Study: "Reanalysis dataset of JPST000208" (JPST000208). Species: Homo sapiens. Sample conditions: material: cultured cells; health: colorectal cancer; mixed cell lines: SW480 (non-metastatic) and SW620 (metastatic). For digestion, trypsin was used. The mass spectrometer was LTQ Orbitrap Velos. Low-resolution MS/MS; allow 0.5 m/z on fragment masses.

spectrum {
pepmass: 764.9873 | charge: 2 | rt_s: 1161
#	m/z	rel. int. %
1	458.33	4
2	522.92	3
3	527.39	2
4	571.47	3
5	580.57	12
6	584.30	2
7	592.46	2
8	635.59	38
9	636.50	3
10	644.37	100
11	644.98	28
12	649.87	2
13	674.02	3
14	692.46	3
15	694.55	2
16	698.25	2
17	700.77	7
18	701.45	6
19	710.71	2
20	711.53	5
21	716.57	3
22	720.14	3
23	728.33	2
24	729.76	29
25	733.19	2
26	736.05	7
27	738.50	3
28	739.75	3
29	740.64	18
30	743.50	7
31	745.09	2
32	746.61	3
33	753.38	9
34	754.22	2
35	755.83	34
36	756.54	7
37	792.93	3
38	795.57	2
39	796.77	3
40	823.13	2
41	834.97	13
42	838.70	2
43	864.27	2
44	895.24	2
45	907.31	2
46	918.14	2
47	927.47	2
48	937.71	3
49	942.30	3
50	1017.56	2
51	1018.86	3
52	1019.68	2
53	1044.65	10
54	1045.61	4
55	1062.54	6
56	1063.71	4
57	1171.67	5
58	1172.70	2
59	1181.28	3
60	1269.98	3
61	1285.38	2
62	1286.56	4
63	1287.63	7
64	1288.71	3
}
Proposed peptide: LKPGAPLRPKLNPK
Est. probability: 0.85
Mods: none
Calculated monoisotopic mass: 1527.9613 Da
Mass error: -0.8 ppm
Intensity explained: 37%
From protein: Filamin-A (FLNA, P21333)
Position in protein: 269-282
Taxon: Homo sapiens
Explained peaks: [(644.37, "y12 2+"), (755.83, "precursor-H2O 2+"), (1044.65, "y9-H2O"), (1062.54, "y9"), (1063.71, "y9 M+1"), (1171.67, "b11"), (1172.70, "b11 M+1"), (1287.63, "y12"), (1288.71, "y12 M+1")]